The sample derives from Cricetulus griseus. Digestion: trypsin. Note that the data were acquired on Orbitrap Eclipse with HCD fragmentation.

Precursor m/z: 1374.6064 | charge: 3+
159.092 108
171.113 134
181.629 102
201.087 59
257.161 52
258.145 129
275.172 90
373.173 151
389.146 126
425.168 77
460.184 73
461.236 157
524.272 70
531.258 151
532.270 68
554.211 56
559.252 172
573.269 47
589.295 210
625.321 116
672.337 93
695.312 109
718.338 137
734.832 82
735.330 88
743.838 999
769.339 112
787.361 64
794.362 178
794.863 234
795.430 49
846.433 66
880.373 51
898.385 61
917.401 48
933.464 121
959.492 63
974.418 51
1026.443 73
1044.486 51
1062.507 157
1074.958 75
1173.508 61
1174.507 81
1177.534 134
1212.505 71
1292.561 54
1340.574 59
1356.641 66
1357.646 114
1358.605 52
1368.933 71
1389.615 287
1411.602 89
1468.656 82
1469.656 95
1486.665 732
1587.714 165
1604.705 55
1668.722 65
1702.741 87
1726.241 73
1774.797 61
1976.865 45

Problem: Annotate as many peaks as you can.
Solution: 275.172 y2 +QK; 461.236 y4 +GE; 532.270 y5 +A; 589.295 y6 +G; 718.338 y7 +E; 846.433 y8 +K; 933.464 y9 +S; 1062.507 y10 +E; 1177.534 y11 +D; 1292.561 y12 +D; 1389.615 y13 +P; 695.312 y13^2+; 1486.665 y14 +P; 743.838 y14^2+; 1587.714 y15 +T; 794.362 y15^2+; 1702.741 y16 +D; 917.401 y17^2+ +M; 974.418 y18^2+ +N; 1174.507 y22^2+; 171.113 b2 +AV; 258.145 b3 +S; 373.173 b4 +D; 559.252 b5 +W; 672.337 b6 +I; 787.361 b7 +D; 1173.508 b10 +EQE; 257.161 y2-18; 1468.656 y14-18; 734.832 y14-18^2+; 735.330 y14-17^2+; 531.258 a5; 1368.933 precursor-17^3+; 201.087 int. AE; 389.146 int. SDW; 425.168 int. PPDD; 554.211 int. PPDDE; 159.092 imm W; 794.863 y15^2+ isotope; 1469.656 y14-18 isotope

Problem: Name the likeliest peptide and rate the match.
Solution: AVSDWIDEQEKGSSELAEAENMDTPPDDESKEGAGEQK
Conf.: 0.99

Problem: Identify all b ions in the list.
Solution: b2, b3, b4, b5, b6, b7 and b10.

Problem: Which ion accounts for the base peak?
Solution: The peak at m/z 743.838 is y14^2+: the last 14 residues (PPDDESKEGAGEQK), charge 2+.

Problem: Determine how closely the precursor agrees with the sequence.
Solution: The computed m/z is 1374.6011; the error is therefore +3.8 ppm.

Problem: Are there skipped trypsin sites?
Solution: 2 missed: after K11 and K31.